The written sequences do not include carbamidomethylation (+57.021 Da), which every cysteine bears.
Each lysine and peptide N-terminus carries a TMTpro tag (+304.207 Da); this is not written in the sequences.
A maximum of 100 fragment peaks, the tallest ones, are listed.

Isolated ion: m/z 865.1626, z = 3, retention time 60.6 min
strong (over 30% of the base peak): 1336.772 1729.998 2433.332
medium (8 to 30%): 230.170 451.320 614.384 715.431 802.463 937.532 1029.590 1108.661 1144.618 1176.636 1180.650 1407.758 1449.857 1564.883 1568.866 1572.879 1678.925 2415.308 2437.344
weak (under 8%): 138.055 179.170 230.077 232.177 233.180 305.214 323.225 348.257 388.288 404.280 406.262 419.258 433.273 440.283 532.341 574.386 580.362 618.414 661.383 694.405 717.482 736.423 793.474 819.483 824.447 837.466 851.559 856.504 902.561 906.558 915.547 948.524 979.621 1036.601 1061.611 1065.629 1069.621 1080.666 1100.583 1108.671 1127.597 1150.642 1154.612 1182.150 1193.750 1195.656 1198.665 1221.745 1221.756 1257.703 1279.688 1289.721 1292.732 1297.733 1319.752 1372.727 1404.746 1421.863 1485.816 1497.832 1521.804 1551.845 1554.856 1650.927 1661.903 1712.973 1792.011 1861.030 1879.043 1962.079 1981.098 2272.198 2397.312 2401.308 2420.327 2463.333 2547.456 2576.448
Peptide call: NKQELDIN[Deamidated]NISTYK
Confidence: 0.98
Also possible: none
PTMs: deamidation on N8
Calculated mass: 2592.4581 Da
Precursor mass error: +3.0 ppm
Share of listed intensity explained: 41%
Bonds covered: 13 of 13
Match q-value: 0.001
Protein match: Calbindin (Calb1, P07171)
Location: 222-235
Neutral mass: 2592.466 Da
Order not fixed by the main ion series: none
Assigned peaks: [(305.214, "tag ion"), (419.258, "b1"), (451.320, "y1"), (614.384, "y2"), (715.431, "y3"), (802.463, "y4"), (851.559, "b2"), (915.547, "y5"), (979.621, "b3"), (1029.590, "y6"), (1080.666, "a4"), (1108.661, "b4"), (1127.597, "y7-NH3"), (1144.618, "y7"), (1193.750, "a5"), (1221.745, "b5"), (1257.703, "y8"), (1319.752, "b6-NH3"), (1336.772, "b6"), (1372.727, "y9"), (1421.863, "a7"), (1449.857, "b7"), (1485.816, "y10"), (1564.883, "b8"), (1650.927, "a9"), (1661.903, "b9-NH3"), (1678.925, "b9"), (1792.011, "b10"), (1861.030, "b11-H2O"), (1879.043, "b11"), (1962.079, "b12-H2O")]

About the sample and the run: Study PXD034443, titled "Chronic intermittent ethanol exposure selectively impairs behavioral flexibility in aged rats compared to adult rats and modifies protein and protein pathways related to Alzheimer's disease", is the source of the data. Sample origin: Rattus norvegicus. Experimental condition: material: hippocampus; time: aged (70 weeks old at start); tmt mix: ethanol gavage and water gavage rats; fraction: 3. Digest: trypsin. Source instrument: Q Exactive HF.